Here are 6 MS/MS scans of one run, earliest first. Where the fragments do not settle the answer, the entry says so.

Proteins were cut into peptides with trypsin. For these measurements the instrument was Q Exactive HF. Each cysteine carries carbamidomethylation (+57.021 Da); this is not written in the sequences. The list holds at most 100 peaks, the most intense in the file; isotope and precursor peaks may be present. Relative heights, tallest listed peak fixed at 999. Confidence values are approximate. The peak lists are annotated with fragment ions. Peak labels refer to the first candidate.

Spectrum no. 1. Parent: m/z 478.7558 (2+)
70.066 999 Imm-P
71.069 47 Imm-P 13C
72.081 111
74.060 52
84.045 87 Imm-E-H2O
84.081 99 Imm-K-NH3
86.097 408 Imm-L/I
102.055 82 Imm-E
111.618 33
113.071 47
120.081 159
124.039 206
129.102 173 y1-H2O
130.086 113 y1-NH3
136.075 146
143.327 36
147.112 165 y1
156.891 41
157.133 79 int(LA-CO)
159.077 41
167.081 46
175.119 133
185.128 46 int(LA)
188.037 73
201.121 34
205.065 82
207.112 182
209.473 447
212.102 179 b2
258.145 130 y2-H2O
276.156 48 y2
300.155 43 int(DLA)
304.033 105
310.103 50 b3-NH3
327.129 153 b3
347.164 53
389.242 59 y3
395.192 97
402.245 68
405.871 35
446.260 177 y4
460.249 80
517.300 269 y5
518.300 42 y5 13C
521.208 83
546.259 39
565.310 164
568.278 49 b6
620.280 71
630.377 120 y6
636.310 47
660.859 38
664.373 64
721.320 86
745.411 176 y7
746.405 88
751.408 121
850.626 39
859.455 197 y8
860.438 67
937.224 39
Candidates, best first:
1) PNDLAGLEK	0.90
Measured neutral mass: 955.497 Da

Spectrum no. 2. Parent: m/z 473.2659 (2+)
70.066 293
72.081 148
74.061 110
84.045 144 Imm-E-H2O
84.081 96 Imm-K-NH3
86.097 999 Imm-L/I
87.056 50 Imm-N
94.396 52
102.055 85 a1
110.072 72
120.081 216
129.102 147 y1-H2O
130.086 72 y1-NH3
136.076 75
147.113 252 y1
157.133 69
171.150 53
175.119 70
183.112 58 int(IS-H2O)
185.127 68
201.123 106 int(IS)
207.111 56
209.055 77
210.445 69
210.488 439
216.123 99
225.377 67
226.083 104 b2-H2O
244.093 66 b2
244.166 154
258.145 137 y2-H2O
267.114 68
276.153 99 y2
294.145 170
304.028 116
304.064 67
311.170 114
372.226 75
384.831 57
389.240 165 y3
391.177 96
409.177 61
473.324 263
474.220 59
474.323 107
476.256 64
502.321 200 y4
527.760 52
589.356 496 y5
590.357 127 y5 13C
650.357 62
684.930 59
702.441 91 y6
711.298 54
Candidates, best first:
1) ENISLLEK	0.99
Measured neutral mass: 944.517 Da

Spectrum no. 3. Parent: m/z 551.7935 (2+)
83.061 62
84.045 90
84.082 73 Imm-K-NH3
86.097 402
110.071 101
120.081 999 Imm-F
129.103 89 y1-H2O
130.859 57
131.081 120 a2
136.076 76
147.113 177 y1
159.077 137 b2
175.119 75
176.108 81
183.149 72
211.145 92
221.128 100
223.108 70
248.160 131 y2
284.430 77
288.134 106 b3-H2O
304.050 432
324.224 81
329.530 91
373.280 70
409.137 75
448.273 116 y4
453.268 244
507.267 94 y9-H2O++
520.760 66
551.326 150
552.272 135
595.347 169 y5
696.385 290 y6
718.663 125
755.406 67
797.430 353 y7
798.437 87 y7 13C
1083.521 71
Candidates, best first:
1) ASFTTFTVTK	0.99
Measured neutral mass: 1101.572 Da

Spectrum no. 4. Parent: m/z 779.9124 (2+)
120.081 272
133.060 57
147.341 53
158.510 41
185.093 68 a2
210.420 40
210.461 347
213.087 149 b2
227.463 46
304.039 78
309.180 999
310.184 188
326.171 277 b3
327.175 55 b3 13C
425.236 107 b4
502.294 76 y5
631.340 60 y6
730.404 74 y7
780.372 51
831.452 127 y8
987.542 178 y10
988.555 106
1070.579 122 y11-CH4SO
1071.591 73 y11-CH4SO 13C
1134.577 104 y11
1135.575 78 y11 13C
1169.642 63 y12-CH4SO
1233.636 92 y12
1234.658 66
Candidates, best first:
1) DPIVM[Oxidation]GVTVEAGQVK	0.99
Measured neutral mass: 1557.810 Da

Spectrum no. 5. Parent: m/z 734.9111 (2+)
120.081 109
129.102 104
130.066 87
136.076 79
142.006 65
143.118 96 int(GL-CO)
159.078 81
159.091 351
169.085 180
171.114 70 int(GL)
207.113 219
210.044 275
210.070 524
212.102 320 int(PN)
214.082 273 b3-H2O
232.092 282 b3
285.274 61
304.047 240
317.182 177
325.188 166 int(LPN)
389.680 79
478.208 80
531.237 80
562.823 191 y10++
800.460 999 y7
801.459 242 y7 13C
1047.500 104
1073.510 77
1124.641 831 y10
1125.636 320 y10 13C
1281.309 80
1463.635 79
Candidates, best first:
1) SSGLPNIPVQTISR	0.60
2) none of these	0.40
Measured neutral mass: 1467.808 Da

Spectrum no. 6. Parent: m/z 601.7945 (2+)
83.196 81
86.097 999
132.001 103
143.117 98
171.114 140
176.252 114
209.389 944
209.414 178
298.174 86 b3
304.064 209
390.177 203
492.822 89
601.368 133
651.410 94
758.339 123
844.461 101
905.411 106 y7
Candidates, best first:
1) VPTDREDSQR	0.60
2) none of these	0.40
Measured neutral mass: 1201.574 Da